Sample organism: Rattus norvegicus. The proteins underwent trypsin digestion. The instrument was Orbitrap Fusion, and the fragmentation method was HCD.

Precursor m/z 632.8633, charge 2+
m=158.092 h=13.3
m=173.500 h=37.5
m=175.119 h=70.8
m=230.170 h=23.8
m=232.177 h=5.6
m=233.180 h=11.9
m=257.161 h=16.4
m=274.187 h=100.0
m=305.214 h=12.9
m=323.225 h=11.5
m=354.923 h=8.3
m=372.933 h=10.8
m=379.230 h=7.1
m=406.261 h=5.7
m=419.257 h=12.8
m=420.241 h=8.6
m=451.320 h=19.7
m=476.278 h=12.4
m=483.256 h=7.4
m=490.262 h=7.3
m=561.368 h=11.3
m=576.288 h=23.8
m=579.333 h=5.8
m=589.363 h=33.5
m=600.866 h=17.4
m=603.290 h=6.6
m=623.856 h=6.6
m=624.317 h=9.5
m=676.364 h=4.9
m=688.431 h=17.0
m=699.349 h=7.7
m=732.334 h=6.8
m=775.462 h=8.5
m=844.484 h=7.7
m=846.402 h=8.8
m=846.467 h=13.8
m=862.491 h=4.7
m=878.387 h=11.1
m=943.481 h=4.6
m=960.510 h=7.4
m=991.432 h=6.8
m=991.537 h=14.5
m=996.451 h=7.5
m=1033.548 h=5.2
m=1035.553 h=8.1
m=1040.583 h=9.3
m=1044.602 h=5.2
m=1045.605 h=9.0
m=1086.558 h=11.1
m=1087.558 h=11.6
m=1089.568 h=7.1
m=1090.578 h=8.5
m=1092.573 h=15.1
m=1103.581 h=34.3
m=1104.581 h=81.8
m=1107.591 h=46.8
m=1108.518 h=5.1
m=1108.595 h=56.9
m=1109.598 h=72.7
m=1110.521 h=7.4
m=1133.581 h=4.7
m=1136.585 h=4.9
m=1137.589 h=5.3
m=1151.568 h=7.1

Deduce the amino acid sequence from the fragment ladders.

Precursor m/z 632.8633, charge 2+, neutral mass 1263.712 Da.

Take water plus a proton (19.018) as the start and read the y series from the C-terminus:
y1 175.119: +156.101 = R
y2 274.187: +99.068 = V
y4 490.262: +216.075 = a gap consistent with D + T, or E + S
y6 676.364: +186.102 = a gap consistent with S + V
y8 846.467: +170.103 = a gap consistent with A + V, or G + L/I
MH+ minus the last y ion: 418.25 = N with the terminal +304.21

With a proton (1.007) as the starting point, the b ladder from the N-terminus reads:
b1 419.257: +418.250 = N with the terminal +304.21
b2 476.278: +57.021 = G
b3 589.363: +113.085 = L/I
b4 688.431: +99.068 = V
b5 775.462: +87.031 = S
b6 862.491: +87.029 = S
b7 991.537: +129.046 = E
Mass difference, last b ion to MH+ minus H2O: 255.17 = a gap consistent with R + V

(+304.21)-NGLVSSEVR is the matched peptide, and its calculated mass is 1263.711 Da. Telling L from I takes more than these masses.

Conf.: 99%
Fragment assignments: y1-NH3 at 158.092, y1 at 175.119, y2-NH3 at 257.161, y2 at 274.187, intact tag at 305.214, b1 at 419.257, b2 at 476.278, y4 at 490.262, a3 at 561.368, b3 at 589.363, precursor-H2O++ at 623.856, y6 at 676.364, b4 at 688.431, b5 at 775.462, b6-H2O at 844.484, y8 at 846.467, b6 at 862.491, b7 at 991.537